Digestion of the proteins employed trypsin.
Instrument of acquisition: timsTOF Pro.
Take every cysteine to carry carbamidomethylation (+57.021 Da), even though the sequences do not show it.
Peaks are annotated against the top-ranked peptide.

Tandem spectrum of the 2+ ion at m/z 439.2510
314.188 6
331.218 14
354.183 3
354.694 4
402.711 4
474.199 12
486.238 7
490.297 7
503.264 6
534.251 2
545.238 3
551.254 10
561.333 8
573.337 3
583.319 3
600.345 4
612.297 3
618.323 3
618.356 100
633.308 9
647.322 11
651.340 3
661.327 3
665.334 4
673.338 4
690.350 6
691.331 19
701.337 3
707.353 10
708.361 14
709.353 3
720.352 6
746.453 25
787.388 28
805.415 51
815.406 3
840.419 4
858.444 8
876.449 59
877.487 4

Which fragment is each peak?
  490.297 y4
  561.333 y5 +A
  618.356 y6 +G
  746.453 y7 +K
  600.345 y6-H2O
  877.487 parent

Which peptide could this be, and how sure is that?
* MKGATLTR (confidence 0.99)
Probable second peptide in the scan: APGFGDRR/2 at m/z 438.23, with y2 331.218, y4 503.264, b6 545.238, b7 701.337, y6 707.353